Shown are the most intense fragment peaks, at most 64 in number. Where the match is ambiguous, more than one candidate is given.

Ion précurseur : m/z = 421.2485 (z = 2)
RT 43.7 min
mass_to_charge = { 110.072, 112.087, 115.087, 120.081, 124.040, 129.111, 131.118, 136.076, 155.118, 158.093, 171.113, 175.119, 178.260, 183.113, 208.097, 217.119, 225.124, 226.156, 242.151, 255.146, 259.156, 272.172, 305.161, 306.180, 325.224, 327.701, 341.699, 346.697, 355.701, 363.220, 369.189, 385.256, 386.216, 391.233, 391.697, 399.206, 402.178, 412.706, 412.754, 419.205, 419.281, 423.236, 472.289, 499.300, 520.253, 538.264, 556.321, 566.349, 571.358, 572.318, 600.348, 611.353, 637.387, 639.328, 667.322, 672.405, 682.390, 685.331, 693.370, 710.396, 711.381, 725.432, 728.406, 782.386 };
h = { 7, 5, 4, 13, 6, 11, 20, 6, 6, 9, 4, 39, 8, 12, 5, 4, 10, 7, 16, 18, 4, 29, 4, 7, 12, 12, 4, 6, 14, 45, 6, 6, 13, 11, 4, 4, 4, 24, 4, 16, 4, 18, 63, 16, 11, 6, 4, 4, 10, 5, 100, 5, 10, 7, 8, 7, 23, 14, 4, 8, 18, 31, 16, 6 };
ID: LQTLNPR (confidence 99%)
PTMs: none
Chemical formula: C36H64N12O11
Error: +0.8 ppm
Matched intensity: 38%
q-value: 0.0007
Species: Rhizobium etli
Annotation: 175.119: y1, 272.172: y2, 386.216: y3, 499.300: y4, 600.348: y5, 728.406: y6, 242.151: b2, 158.093: y1-NH3, 255.146: y2-NH3, 369.189: y3-NH3, 710.396: y6-H2O, 711.381: y6-NH3, 355.701: y6-H2O 2+, 225.124: b2-NH3, 112.087: imm. R-NH3

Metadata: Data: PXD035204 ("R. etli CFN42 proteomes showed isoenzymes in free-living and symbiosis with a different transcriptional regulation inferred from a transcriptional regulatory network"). The sample was sourced from Rhizobium etli CFN 42. The digestion used trypsin. Run on LTQ, fragmented with HCD.